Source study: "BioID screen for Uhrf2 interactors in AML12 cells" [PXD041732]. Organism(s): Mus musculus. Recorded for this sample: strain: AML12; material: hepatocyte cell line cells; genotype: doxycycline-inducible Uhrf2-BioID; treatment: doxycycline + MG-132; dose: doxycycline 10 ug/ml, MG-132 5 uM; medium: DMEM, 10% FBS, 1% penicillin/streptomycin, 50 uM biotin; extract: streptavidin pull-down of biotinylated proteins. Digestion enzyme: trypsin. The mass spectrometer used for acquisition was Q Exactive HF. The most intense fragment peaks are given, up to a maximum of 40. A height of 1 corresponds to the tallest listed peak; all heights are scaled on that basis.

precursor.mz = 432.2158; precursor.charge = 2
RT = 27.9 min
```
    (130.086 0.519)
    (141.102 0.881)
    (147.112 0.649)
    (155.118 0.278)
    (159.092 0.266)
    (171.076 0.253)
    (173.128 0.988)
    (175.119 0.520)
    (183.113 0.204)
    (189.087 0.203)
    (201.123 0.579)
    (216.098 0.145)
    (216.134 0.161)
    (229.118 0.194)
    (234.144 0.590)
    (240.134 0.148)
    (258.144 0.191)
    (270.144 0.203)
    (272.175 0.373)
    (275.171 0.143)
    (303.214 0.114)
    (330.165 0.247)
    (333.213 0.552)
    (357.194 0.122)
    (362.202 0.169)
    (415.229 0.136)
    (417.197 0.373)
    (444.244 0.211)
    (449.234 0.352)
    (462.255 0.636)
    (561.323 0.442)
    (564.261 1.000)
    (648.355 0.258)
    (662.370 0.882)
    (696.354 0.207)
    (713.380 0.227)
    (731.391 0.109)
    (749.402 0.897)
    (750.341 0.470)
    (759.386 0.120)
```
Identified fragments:
* 147.112 = y1 +K
* 275.171 = y2 +Q
* 362.202 = y3 +S
* 449.234 = y4 +S
* 564.261 = y5 +D
* 750.341 = y6 +W
* 130.086 = y1-NH3
* 258.144 = y2-NH3
* 272.175 = a2
* 159.092 = W immonium
Ranked matches:
1) LWDSSQK: 95%
Modifications: none
Mass error: -1.7 ppm
Matched intensity: 28%
Order not fixed by the main ion series: none
Probably co-isolated: LSTVEVSK, charge 2, m/z 431.75; its peaks: b2 201.123, y2 234.144, y3 333.213, y4 462.255, y5 561.323, y6 662.370, y7 749.402